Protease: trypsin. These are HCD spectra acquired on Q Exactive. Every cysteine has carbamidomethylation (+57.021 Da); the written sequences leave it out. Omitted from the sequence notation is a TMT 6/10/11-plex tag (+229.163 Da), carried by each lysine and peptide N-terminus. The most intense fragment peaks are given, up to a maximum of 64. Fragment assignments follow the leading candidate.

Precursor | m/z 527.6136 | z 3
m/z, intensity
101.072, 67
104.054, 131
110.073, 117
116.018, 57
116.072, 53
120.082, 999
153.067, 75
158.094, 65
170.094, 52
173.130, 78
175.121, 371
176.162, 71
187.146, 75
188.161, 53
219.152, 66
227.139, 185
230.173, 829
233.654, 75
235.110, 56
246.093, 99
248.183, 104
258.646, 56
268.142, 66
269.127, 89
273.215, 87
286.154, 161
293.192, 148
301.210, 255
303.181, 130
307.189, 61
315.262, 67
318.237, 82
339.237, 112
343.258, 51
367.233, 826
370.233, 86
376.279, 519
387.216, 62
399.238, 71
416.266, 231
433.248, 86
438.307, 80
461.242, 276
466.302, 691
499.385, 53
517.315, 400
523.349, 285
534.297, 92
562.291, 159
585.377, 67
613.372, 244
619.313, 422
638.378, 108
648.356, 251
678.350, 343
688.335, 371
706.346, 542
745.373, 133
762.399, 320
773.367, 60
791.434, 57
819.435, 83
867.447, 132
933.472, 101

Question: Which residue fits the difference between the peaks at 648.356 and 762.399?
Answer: The match is asparagine (N): gap 114.043, residue mass 114.043.

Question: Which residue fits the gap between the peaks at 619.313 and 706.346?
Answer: The observed gap, 87.033, agrees with the residue mass of serine (S), 87.032.

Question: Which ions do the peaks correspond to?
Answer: {"101.072": "immonium Q", "104.054": "immonium M", "158.094": "y1-NH3", "175.121": "y1", "230.173": "tag ion", "273.215": "a1", "286.154": "y2-NH3", "301.210": "b1", "303.181": "y2", "399.238": "y3-NH3", "416.266": "y3", "433.248": "a2", "461.242": "b2", "517.315": "y4", "534.297": "a3", "562.291": "b3", "619.313": "b4", "648.356": "y5", "678.350": "a5", "688.335": "b5-H2O", "706.346": "b5", "745.373": "y6-NH3", "762.399": "y6", "791.434": "a6", "819.435": "b6", "933.472": "b7"}

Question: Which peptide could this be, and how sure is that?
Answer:
1. ACTGSLNMTLQR 0.99

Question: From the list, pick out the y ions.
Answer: y1, y2, y3, y4, y5 and y6.

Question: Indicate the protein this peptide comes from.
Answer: PDZ and LIM domain protein 5 (Pdlim5, Q8CI51, Mus musculus), residues 72 to 83.

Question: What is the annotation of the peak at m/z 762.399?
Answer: m/z: 762.399 | Ion: y6 | Description: the last 6 residues (NMTLQR), charge 1+